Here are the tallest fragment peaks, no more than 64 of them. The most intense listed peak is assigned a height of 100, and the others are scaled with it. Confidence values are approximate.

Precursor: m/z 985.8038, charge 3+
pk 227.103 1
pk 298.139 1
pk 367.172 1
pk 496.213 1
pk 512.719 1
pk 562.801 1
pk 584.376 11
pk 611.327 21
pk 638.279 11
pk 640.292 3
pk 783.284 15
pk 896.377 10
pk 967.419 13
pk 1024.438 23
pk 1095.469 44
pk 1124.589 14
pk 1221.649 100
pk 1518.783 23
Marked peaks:
584.376 y5
1124.589 y10
562.801 y10++
1221.649 y11 +P
611.327 y11++
1518.783 y14 +PEA
367.172 b3 +(carb)-SHV
496.213 b4 +E
783.284 b7 +DGD
896.377 b8 +I
967.419 b9 +A
1024.438 b10 +G
512.719 b10++
1095.469 b11 +A
227.103 int PE
298.139 int PEA
638.279 int PPAEQD
Best match: (carb)-SHVEDGDIAGAPASSPEAPPAEQDPVQLK
Estimated confidence: 40%
Could also be: another sequence or form (prob. 60%)

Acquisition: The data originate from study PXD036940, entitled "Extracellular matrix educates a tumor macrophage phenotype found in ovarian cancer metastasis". Species of origin: Homo sapiens. The study asks whether the tumor extracellular matrix directly educates tumor-associated macrophage phenotypes in ovarian cancer omental metastasis. Patient metastatic tissues were decellularized, and their ECM composition was profiled by ECM-focused proteomics; these profiles were grouped into ECM composition groups and related to disease score and immune cell counts. Monocytes were then cultured on the decellularized tissues. Experimental condition: clinical group: ovarian cancer metastasis; extract: ECM enrichment, urea solubilization, trypsin digest. The digestion used trypsin. Which instrument? Q Exactive.